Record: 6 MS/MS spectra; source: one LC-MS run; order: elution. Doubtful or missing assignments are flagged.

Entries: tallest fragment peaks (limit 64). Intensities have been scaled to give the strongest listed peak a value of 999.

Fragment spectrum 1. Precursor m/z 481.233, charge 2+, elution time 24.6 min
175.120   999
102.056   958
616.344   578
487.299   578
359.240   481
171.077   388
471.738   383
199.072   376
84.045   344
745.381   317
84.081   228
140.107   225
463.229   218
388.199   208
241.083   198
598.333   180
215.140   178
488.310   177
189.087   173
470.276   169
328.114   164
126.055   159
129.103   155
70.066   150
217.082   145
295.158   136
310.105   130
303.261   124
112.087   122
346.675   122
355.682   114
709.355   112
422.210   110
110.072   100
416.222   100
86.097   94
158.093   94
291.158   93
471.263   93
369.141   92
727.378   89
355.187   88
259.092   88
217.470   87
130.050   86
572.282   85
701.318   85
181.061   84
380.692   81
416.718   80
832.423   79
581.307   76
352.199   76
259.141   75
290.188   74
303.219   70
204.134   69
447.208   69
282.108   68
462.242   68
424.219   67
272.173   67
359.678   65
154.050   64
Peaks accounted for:
84.045,Imm-E-H2O
102.056,a1
112.087,Imm-R-NH3
158.093,y1-NH3
175.120,y1
189.087,a2
199.072,b2-H2O
217.082,b2
241.083,internal-EE-H2O
259.092,internal-EE
328.114,b3-H2O
359.240,y2
416.718,y6^2
470.276,y3-NH3
487.299,y3
598.333,y4-H2O
616.344,y4
727.378,y5-H2O
745.381,y5
832.423,y6
Hits:
#1 ESEEQK[Propionyl]R, good
PTMs: propionylation on K6
Calculated mass: 960.4512 Da
Observed mass: 960.451 Da

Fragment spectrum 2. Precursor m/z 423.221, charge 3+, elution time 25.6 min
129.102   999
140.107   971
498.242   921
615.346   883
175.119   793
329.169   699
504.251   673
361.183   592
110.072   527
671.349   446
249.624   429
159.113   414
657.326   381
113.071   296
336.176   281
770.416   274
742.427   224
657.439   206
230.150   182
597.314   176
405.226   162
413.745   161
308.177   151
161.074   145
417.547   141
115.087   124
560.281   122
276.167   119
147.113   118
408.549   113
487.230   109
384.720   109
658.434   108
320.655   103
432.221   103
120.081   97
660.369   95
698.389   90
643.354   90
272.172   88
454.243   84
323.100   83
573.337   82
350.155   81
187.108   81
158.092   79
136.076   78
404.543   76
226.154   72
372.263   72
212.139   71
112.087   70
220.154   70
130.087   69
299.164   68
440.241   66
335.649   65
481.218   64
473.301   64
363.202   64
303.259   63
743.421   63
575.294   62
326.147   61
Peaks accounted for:
110.072,Imm-H
112.087,Imm-R-NH3
158.092,y1-NH3
175.119,y1
249.624,y4^2
299.164,y5^2
336.176,b5^2
361.183,y3
417.547,p-NH3^3
454.243,b7^2
481.218,y4-NH3
487.230,b4
498.242,y4
575.294,y9-NH3^2
597.314,y5
643.354,a5
671.349,b5
742.427,a6
770.416,b6
Hits:
#1 TRDNK[Propionyl]VHGER, good
PTMs: propionylation on K5
Calculated mass: 1266.6429 Da
Observed mass: 1266.641 Da

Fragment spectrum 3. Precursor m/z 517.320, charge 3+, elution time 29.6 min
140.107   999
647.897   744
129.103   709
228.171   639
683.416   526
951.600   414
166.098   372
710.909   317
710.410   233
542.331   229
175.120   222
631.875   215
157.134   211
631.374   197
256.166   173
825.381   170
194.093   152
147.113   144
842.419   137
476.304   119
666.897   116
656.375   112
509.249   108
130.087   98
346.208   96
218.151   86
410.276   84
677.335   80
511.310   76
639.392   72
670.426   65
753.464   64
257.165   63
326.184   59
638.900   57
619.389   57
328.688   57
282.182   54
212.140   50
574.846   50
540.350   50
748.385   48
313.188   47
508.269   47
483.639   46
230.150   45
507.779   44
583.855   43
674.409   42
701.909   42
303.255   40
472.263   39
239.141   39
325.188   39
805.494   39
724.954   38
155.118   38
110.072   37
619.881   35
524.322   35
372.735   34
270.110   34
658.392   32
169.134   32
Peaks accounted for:
129.103,y1-H2O
130.087,y1-NH3
147.113,y1
157.134,a1
212.140,internal-TK-H2O
218.151,y2
228.171,a2
230.150,internal-TK
239.141,b2-NH3
256.166,b2
282.182,internal-PK[Propionyl]
313.188,b3
325.188,internal-PVGA
346.208,y4
410.276,internal-KPK[Propionyl]
476.304,y9^2
540.350,y10^2
542.331,y6
619.389,y12^2
647.897,y13^2
658.392,b13-NH3^2
670.426,y7
674.409,y14-H2O^2
683.416,y14^2
951.600,y9
Hits:
#1 K[Propionyl]AGGTKPK[Propionyl]KPVGAAK, good
PTMs: propionylation on K1 and propionylation on K8
Calculated mass: 1548.9352 Da
Observed mass: 1548.938 Da

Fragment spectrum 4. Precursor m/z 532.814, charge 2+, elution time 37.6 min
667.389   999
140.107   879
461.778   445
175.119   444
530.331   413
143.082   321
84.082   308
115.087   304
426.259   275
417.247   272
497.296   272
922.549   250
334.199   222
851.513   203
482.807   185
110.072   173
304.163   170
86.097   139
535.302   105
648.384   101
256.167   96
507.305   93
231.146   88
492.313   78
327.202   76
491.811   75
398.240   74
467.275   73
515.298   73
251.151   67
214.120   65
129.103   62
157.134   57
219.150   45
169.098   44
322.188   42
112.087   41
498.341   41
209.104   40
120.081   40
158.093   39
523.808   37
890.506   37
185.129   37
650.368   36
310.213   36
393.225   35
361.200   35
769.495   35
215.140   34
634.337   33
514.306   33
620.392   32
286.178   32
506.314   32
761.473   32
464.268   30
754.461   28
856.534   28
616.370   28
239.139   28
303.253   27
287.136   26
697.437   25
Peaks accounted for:
86.097,Imm-L/I
110.072,Imm-H
112.087,Imm-R-NH3
115.087,a2
143.082,b2
158.093,y1-NH3
175.119,y1
214.120,b3
251.151,internal-HL
256.167,internal-AK[Propionyl]
287.136,y2-NH3
304.163,y2
322.188,internal-K[Propionyl]H
327.202,internal-AAK[Propionyl]
334.199,y5^2
393.225,internal-AK[Propionyl]H
398.240,b4
417.247,y3
426.259,y6^2
461.778,y7^2
497.296,y8^2
507.305,a5
523.808,p-H2O^2
530.331,y4
535.302,b5
620.392,a6
648.384,b6
650.368,y5-NH3
667.389,y5
761.473,b7
851.513,y6
890.506,b8
922.549,y7
Hits:
#1 AAAK[Propionyl]HLIER, good
PTMs: propionylation on K4
Calculated mass: 1063.6138 Da
Observed mass: 1063.613 Da

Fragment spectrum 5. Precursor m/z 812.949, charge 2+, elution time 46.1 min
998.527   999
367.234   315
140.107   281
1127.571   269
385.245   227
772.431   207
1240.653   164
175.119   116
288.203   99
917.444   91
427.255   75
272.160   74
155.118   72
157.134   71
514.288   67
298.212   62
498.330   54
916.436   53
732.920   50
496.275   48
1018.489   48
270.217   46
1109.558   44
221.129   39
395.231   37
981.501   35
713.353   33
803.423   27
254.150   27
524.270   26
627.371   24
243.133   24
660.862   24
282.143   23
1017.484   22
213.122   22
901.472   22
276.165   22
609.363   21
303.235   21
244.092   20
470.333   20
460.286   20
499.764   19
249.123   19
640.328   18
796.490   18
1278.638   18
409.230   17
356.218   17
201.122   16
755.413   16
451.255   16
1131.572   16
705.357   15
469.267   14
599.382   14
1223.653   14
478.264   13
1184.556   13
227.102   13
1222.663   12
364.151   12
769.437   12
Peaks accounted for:
175.119,y1
201.122,b2
227.102,internal-EP
243.133,internal-LE
254.150,internal-SK[Propionyl]-H2O
270.217,internal-K[Propionyl]L-CO
272.160,internal-SK[Propionyl]
276.165,y2
298.212,internal-K[Propionyl]L
367.234,b3-H2O
385.245,b3
427.255,internal-K[Propionyl]LE
460.286,y3
470.333,a4
498.330,b4
499.764,y8^2
514.288,internal-SK[Propionyl]LE
524.270,b9-NH3^2
609.363,b5-H2O
627.371,b5
755.413,y6-NH3
772.431,y6
901.472,y7
981.501,y8-NH3
998.527,y8
1109.558,y9-H2O
1127.571,y9
1240.653,y10
Hits:
#1 LSK[Propionyl]LEPEPNTK[Propionyl]TR, good
PTMs: propionylation on K3 and propionylation on K11
Calculated mass: 1623.8832 Da
Observed mass: 1623.883 Da

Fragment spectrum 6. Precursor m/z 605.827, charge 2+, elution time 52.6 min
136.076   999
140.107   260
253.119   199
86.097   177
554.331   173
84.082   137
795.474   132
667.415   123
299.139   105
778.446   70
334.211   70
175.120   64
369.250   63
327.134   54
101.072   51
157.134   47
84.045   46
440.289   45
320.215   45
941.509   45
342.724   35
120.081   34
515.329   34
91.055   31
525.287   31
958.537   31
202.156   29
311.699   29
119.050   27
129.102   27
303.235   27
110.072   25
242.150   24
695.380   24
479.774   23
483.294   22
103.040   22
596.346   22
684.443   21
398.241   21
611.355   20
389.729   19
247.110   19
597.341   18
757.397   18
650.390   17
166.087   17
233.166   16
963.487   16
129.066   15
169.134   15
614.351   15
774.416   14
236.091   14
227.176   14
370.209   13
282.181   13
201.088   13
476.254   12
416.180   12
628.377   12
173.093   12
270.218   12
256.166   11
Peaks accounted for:
84.045,Imm-Q-NH3
86.097,Imm-L/I
101.072,Imm-Q
136.076,Imm-Y
157.134,a1
242.150,internal-LQ
253.119,y2
256.166,internal-K[Propionyl]A
299.139,internal-YY-CO
327.134,internal-YY
334.211,b5^2
369.250,b2
370.209,internal-K[Propionyl]AN
389.729,b6-NH3^2
398.241,b6^2
416.180,y3
440.289,b3
479.774,b7^2
483.294,internal-K[Propionyl]ANL
554.331,b4
650.390,b5-NH3
667.415,b5
778.446,b6-NH3
795.474,b6
941.509,b7-NH3
958.537,b7
Hits:
#1 K[Propionyl]K[Propionyl]ANLQYYA, tentative
#2 [Propionyl]-KK[Propionyl]ANLQYYA, speculative
Positional isomers that this scan does not fully resolve.
Observed mass: 1209.639 Da

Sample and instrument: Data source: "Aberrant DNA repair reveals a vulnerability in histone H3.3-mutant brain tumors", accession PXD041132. Organism(s): Homo sapiens. The study asks how pediatric glioma histone H3.3 mutations (K27M, G34R, G34V) affect histone modifications alongside aberrant DNA repair. U2OS cells expressing SNAP-tagged wild-type or mutant H3.3 were extracted, and histone bands were profiled for post-translational modifications by label-free LC-MS/MS, with solvent blanks included. The sample: strain: U2OS; material: cells (histone gel bands from total extract). Peptides were produced with trypsin as the protease. Precursors were fragmented using HCD; instrument: Q Exactive HF.